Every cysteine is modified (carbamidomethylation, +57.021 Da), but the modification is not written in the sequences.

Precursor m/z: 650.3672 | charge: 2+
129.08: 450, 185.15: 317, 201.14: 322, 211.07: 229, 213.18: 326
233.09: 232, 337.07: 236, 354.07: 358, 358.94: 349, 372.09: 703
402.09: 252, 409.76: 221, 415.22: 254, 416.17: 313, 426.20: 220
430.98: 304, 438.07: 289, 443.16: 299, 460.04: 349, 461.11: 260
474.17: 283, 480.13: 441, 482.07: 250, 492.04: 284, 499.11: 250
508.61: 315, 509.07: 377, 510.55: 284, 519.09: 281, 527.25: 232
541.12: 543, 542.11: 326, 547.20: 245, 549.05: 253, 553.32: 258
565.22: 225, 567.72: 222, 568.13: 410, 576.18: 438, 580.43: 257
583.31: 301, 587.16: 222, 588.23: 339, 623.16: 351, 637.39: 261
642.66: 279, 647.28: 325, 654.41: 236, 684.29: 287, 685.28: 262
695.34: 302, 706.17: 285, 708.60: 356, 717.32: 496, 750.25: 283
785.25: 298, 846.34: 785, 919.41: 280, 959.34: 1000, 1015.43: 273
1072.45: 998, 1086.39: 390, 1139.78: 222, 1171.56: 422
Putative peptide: KVILEEEVNAR (0.99)
Modified residues: none | Formula: C56H98N16O19 | Monoisotopic mass: 1298.7194 Da | Mass error: +0.3 ppm | Explained intensity: 27% | Order not fixed by the main ion series: E7-R11
Peak annotations: 588.23 [y5] | 717.32 [y6 +E] | 846.34 [y7 +E] | 959.34 [y8 +L] | 480.13 [y8^2] | 1072.45 [y9 +I] | 1171.56 [y10 +V] | 583.31 [b5] | 211.07 [b2-NH3] | 565.22 [b5-H2O] | 695.34 [b6-NH3] | 426.20 [a4]

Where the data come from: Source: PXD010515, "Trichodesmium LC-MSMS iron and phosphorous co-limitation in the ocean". The sample originates from Trichodesmium erythraeum IMS101. Conditions of this sample: strain: IMS101. The digestion used trypsin. Acquisition was done on Orbitrap Fusion. Fragments were measured at unit resolution, so match them within 0.5 m/z.